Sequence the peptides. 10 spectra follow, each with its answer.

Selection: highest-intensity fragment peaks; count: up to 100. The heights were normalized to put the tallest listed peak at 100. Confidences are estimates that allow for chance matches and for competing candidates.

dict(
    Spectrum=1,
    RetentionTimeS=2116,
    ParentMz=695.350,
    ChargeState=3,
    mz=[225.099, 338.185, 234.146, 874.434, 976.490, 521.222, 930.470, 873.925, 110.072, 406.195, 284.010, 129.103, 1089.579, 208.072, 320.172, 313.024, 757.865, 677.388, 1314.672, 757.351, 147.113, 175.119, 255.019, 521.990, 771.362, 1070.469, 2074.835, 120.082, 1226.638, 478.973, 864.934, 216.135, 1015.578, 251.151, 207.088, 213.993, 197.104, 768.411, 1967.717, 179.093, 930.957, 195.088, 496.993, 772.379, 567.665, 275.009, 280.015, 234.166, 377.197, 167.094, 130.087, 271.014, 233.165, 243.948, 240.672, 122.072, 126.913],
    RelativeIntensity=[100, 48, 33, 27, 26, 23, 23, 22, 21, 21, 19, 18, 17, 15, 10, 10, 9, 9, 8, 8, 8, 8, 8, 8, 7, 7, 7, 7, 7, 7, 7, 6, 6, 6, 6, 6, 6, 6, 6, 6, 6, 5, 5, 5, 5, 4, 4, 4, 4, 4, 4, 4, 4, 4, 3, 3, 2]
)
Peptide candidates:
1. SHLPYRFLPSDLHN[Deamidated]GDSK: 90%
Molecular formula: C93H138N26O29
Assignments: 110.072 is imm H, 120.082 is imm F, 129.103 is y1-H2O, 130.087 is y1-NH3, 147.113 is y1, 195.088 is y4-NH3++, 197.104 is a2, 207.088 is b2-H2O, 216.135 is y2-H2O, 225.099 is b2, 234.146 is y2, 251.151 is internal-HL, 320.172 is b3-H2O, 338.185 is b3, 406.195 is y4, 521.222 is y5, 771.362 is y7, 873.925 is y15++, 874.434 is y15++ isotope, 930.470 is y16++, 1070.469 is y10

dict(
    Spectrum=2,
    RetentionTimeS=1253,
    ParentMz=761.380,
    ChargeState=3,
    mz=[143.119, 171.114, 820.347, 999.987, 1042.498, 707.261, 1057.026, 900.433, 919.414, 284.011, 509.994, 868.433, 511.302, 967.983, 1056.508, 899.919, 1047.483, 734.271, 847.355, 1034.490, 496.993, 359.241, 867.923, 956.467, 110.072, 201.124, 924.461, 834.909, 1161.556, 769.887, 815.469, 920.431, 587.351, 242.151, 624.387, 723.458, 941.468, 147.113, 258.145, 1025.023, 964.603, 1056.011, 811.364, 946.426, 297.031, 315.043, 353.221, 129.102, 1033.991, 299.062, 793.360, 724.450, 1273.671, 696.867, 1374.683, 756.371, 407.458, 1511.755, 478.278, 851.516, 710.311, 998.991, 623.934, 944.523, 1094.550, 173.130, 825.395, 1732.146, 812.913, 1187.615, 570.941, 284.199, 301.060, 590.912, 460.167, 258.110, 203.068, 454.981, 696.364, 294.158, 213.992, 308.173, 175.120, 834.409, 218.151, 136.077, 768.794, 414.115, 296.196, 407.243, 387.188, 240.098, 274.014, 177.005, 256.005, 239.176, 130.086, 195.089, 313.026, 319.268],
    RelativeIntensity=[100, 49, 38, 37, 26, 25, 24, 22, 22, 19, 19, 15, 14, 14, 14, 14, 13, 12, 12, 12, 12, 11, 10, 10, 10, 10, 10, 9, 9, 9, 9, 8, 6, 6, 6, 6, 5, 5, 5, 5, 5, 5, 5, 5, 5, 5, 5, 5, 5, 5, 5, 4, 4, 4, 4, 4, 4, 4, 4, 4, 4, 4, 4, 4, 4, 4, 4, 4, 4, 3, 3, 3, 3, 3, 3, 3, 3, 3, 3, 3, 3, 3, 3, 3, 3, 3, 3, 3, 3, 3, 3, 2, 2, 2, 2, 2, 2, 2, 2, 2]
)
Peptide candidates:
1. AVISLMEM[Oxidation]GFDEKEVIDALR: 90%
Molecular formula: C99H164N24O33S2
Assignments: 143.119 is a2, 171.114 is b2, 175.120 is y1, 284.199 is b3, 353.221 is b4-H2O, 359.241 is y3, 387.188 is internal-EKE, 587.351 is y5, 696.364 is y12++, 696.867 is y12++ isotope, 769.887 is y13++, 815.469 is y7, 825.395 is y14-H2O++, 834.409 is y14++, 867.923 is y15-CH4SO++, 899.919 is y15++, 956.467 is y16++, 967.983 is y17-CH4SO++, 999.987 is y17++, 1056.508 is y18++, 1187.615 is y10, 1374.683 is y12-NH3

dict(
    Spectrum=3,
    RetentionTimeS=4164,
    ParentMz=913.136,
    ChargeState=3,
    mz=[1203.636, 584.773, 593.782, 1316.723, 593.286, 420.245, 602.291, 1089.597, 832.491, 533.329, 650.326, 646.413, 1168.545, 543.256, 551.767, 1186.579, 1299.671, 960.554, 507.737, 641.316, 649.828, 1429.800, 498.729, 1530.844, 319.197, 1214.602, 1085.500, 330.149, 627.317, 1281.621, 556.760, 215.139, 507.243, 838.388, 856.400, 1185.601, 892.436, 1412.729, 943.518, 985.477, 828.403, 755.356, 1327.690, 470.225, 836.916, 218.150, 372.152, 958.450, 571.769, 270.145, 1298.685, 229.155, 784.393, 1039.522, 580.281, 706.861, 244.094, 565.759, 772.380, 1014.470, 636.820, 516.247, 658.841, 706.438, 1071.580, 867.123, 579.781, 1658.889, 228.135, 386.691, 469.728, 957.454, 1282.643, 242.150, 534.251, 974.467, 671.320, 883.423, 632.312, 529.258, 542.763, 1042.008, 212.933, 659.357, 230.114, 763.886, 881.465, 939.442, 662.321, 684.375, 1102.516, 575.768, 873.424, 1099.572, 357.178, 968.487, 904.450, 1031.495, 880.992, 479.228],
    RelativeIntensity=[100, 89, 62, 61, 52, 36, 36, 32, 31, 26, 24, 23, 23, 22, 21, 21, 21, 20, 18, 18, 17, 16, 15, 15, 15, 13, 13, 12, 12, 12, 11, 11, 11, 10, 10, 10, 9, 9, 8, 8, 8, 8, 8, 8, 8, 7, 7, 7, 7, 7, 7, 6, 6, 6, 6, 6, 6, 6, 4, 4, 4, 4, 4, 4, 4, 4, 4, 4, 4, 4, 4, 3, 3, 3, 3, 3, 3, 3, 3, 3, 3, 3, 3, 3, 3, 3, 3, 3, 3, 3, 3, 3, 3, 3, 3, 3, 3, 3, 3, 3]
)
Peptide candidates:
1. [Acetyl]-M[Oxidation]VSHHNLTTGATLINEQWLLTTAK: 99%
Molecular formula: C120H193N33O38S
Assignments: 218.150 is y2, 230.114 is internal-TGA, 319.197 is y3, 357.178 is internal-INE, 372.152 is internal-NEQ, 420.245 is y4, 533.329 is y5, 646.413 is y6, 832.491 is y7, 943.518 is y8-NH3, 960.554 is y8, 1071.580 is y9-H2O, 1089.597 is y9, 1203.636 is y10, 1316.723 is y11, 1429.800 is y12, 1530.844 is y13, 1658.889 is y15

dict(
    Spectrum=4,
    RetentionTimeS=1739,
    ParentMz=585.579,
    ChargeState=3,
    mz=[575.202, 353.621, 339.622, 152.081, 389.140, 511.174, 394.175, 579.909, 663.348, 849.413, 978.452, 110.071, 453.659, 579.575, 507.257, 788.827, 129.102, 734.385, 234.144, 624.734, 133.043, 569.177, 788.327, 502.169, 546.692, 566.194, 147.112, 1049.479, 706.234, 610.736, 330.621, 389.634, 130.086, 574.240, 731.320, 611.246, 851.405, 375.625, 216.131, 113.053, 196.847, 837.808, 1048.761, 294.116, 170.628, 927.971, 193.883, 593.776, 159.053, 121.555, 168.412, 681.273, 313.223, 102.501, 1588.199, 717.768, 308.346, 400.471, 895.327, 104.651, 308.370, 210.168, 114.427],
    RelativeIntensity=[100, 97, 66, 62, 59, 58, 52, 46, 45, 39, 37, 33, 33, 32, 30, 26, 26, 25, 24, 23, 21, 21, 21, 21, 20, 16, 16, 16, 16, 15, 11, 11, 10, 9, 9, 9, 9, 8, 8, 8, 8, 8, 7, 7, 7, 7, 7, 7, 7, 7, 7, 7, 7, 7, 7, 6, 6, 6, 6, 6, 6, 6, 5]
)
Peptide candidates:
1. [Acetyl]-HNC[Carbamidomethyl]DHAEDAGVIC[Carbamidomethyl]SK: 99%
Molecular formula: C69H107N23O27S2
Assignments: 110.071 is imm H, 129.102 is y1-H2O, 130.086 is y1-NH3, 133.043 is imm C(cam), 147.112 is y1, 152.081 is a1, 216.131 is y2-H2O, 234.144 is y2, 294.116 is b2, 353.621 is b5++, 389.140 is b6++, 394.175 is y3, 453.659 is b7++, 502.169 is b8-H2O++, 507.257 is y4, 511.174 is b8++, 546.692 is b9++, 566.194 is b10-H2O++, 569.177 is b4, 575.202 is b10++, 579.575 is precursor-H2O+++, 579.909 is precursor-NH3+++, 593.776 is y11++, 624.734 is b11++, 663.348 is y6, 681.273 is b12++, 706.234 is b5, 734.385 is y7, 788.327 is y14++, 788.827 is y14++ isotope, 849.413 is y8, 978.452 is y9, 1049.479 is y10

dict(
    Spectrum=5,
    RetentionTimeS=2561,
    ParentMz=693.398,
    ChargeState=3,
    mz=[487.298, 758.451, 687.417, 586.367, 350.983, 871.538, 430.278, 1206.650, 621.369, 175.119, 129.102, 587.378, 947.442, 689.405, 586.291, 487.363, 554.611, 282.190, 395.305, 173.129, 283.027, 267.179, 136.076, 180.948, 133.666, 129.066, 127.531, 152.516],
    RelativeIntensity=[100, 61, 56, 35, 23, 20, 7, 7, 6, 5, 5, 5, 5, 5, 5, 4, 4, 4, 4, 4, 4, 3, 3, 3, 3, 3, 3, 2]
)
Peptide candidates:
1. LKEHIIGQESAIATVGAAIR at M+1: 90%
Molecular formula: C91H157N27O28
Assignments: 129.066 is internal-GA, 175.119 is y1, 430.278 is y4, 487.298 is y5, 586.367 is y6, 621.369 is b5, 687.417 is y7, 758.451 is y8, 871.538 is y9, 1206.650 is b11

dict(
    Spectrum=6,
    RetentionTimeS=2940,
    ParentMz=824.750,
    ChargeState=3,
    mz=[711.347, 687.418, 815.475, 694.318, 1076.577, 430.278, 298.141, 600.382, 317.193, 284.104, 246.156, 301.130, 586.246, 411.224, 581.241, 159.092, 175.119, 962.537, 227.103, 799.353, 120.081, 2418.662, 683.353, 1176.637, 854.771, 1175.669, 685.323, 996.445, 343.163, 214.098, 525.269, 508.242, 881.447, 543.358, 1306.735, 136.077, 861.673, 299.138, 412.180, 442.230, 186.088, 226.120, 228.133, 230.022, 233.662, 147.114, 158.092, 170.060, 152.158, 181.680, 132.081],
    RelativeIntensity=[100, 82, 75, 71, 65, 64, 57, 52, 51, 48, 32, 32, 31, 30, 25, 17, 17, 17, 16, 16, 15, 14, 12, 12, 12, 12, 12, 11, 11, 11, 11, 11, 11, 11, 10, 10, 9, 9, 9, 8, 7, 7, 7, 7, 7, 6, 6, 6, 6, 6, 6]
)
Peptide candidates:
1. WNPEALPSNTGEVNFQSGIIAAR at M+1: 85%
Molecular formula: C109H167N31O35
Assignments: 120.081 is imm F, 158.092 is y1-NH3, 159.092 is imm W, 175.119 is y1, 227.103 is internal-PE, 246.156 is y2, 284.104 is b2-NH3, 298.141 is internal-PEA, 301.130 is b2, 317.193 is y3, 343.163 is internal-EVN, 411.224 is internal-PEAL, 412.180 is internal-NPEA, 430.278 is y4, 543.358 is y5, 581.241 is b5-NH3, 586.246 is internal-PSNTGE, 600.382 is y6, 683.353 is a6, 687.418 is y7, 694.318 is b6-NH3, 711.347 is b6, 815.475 is y8, 962.537 is y9, 1076.577 is y10, 1175.669 is y11

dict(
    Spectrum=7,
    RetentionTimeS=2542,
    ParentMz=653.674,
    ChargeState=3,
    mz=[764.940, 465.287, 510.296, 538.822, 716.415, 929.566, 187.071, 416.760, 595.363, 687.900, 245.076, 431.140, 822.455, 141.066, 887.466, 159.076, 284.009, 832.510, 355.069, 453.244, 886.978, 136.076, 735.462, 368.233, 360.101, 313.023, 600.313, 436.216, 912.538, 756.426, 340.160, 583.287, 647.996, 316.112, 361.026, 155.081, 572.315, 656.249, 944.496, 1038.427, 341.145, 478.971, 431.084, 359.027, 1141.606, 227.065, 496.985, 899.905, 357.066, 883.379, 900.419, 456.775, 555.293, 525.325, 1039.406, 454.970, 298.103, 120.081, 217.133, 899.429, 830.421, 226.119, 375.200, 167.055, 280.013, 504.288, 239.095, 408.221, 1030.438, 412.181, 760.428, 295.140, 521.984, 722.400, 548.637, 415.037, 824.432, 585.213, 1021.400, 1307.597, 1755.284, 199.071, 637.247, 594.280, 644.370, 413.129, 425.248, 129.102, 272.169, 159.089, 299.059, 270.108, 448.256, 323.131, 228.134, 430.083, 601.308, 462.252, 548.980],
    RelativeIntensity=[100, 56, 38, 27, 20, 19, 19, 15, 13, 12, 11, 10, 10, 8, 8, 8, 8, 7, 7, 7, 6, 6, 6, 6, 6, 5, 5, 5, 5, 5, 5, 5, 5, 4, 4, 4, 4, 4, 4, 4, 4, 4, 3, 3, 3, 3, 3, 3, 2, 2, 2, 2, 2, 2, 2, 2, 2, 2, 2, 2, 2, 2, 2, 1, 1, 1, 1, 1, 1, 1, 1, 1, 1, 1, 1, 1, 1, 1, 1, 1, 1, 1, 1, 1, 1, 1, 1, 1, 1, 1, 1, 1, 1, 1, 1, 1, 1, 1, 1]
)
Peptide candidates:
1. ADEDPGANLFPPPLPRPR: 99%
Molecular formula: C88H135N25O26
Assignments: 120.081 is imm F, 155.081 is internal-PG, 159.076 is a2, 187.071 is b2, 226.119 is internal-PGA, 227.065 is internal-DE-H2O, 228.134 is internal-NL, 245.076 is internal-DE, 270.108 is internal-DPG, 272.169 is y2, 298.103 is b3-H2O, 316.112 is b3, 340.160 is internal-PGAN, 341.145 is internal-DPGA, 360.101 is internal-DED, 368.233 is y6++, 375.200 is internal-NLF, 413.129 is b4-H2O, 416.760 is y7++, 431.140 is b4, 453.244 is internal-PGANL, 456.775 is y8-NH3++, 465.287 is y8++, 525.325 is y4, 538.822 is y9++, 548.637 is y15+++, 585.213 is b6, 595.363 is y10++, 600.313 is internal-PGANLF, 647.996 is precursor-NH3+++, 656.249 is b7, 687.900 is y12++, 716.415 is y13++, 735.462 is y6, 756.426 is y14-NH3++, 764.940 is y14++, 822.455 is y15++, 832.510 is y7, 883.379 is b9, 886.978 is y16++, 912.538 is y8-NH3, 929.566 is y8, 944.496 is y17++, 1030.438 is b10

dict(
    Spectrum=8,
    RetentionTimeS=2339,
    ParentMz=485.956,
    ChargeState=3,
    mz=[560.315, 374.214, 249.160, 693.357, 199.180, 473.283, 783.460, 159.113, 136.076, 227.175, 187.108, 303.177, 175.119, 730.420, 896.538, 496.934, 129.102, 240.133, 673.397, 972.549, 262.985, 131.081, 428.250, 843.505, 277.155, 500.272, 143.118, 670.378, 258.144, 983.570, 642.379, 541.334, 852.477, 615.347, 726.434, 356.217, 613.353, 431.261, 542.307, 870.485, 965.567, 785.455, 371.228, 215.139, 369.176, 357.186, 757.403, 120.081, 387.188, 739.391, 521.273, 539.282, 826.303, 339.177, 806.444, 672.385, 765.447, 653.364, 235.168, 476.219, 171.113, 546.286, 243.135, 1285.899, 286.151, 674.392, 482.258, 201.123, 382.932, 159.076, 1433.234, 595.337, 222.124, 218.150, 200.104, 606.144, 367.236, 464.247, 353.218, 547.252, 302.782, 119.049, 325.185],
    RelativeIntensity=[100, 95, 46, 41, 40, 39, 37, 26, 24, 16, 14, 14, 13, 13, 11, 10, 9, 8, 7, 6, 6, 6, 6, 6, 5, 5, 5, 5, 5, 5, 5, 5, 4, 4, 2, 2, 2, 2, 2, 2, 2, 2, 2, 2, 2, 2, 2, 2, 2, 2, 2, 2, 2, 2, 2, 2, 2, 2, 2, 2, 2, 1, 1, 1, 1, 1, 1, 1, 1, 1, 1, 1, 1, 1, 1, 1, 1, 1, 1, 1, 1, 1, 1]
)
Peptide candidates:
1. ILEKELGISVAQR: 99%
Molecular formula: C64H114N18O20
Assignments: 143.118 is internal-LG-CO, 159.113 is internal-SV-CO, 171.113 is internal-LG, 175.119 is y1, 187.108 is internal-SV, 199.180 is a2, 200.104 is internal-AQ, 201.123 is internal-IS, 215.139 is internal-LE-CO, 227.175 is b2, 240.133 is internal-EK-H2O, 243.135 is internal-LE, 258.144 is internal-EK, 286.151 is y2-NH3, 303.177 is y2, 353.218 is internal-LEK-H2O, 356.217 is b3, 357.186 is y3-NH3, 369.176 is internal-EKE-H2O, 371.228 is internal-LEK, 374.214 is y3, 387.188 is internal-EKE, 428.250 is internal-KELG, 473.283 is y4, 500.272 is internal-LEKE, 542.307 is y5-H2O, 560.315 is y5, 613.353 is b5, 615.347 is y11++, 673.397 is y6, 726.434 is b6, 730.420 is y7, 765.447 is b7-H2O, 783.460 is b7, 843.505 is y8, 896.538 is b8, 965.567 is b9-H2O, 972.549 is y9, 983.570 is b9

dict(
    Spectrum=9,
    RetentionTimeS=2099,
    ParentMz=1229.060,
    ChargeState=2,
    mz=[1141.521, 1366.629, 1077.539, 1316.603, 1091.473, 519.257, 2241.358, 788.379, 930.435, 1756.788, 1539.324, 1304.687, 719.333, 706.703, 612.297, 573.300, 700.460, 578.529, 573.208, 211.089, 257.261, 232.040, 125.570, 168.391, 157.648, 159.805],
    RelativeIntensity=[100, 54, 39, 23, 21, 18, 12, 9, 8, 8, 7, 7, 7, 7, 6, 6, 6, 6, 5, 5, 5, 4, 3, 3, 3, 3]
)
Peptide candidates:
1. ALASGTEASSTDPGAPGGPGGAEGPM[Oxidation]AK: 90%
Molecular formula: C100H161N29O41S
Assignments: 519.257 is y5, 612.297 is b7-H2O, 719.333 is y7, 788.379 is b9, 930.435 is y10, 1091.473 is b12, 1141.521 is y13, 1316.603 is b15, 1366.629 is y16, 1756.788 is y20

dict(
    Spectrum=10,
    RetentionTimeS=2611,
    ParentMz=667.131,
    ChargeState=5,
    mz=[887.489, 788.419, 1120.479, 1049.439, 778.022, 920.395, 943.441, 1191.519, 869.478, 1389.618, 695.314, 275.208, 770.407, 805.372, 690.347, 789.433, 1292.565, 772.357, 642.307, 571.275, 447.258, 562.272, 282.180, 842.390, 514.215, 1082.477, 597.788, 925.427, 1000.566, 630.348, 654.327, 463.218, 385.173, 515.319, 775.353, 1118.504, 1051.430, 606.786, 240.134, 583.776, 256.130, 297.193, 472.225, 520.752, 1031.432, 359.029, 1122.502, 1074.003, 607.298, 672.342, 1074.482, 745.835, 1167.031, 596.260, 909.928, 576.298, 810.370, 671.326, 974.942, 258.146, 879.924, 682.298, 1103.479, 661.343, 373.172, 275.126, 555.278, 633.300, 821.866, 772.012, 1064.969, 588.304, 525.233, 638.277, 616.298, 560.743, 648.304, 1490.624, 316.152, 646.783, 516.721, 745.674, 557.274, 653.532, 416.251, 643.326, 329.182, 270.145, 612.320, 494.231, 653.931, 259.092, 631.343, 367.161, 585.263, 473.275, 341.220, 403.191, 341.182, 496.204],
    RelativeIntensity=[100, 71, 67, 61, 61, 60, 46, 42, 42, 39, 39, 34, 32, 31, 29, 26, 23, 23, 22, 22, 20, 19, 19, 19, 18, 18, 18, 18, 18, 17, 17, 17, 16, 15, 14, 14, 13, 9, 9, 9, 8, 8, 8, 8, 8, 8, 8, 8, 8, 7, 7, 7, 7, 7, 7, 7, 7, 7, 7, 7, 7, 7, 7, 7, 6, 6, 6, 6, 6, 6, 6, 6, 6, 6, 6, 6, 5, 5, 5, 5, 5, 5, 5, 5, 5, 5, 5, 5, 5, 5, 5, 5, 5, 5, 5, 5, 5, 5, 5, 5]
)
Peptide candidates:
1. SKVTVDTGVIPASEEKAETPTAAEDDNEGDKK: 99%
Molecular formula: C138H227N37O58
Assignments: 240.134 is internal-EK-H2O, 256.130 is internal-PAS, 258.146 is internal-EK, 259.092 is internal-EE, 270.145 is internal-PTA, 275.208 is y2, 282.180 is internal-IPA, 297.193 is b3-H2O, 316.152 is internal-TVD, 329.182 is internal-EKA, 341.182 is internal-PTAA, 373.172 is internal-VDTG, 385.173 is internal-PASE, 403.191 is y7++, 416.251 is b4, 447.258 is y4, 514.215 is internal-PASEE, 515.319 is b5, 525.233 is y9++, 560.743 is y10++, 576.298 is y5, 596.260 is y11++, 630.348 is b6, 638.277 is y12-NH3++, 642.307 is internal-PASEEK, 646.783 is y12++, 672.342 is y6-H2O, 690.347 is y6, 695.314 is y13++, 745.674 is y21+++, 745.835 is y14++, 770.407 is b8-H2O, 778.022 is y22+++, 788.419 is b8, 805.372 is y7, 810.370 is y15++, 869.478 is b9-H2O, 887.489 is b9, 909.928 is y17++, 920.395 is y8, 1000.566 is b10, 1031.432 is y9-H2O, 1049.439 is y9, 1082.477 is y20++, 1120.479 is y10, 1191.519 is y11, 1292.565 is y12, 1389.618 is y13

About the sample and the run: The specimen is from Homo sapiens. The sample was digested using trypsin. The fragments were produced by HCD.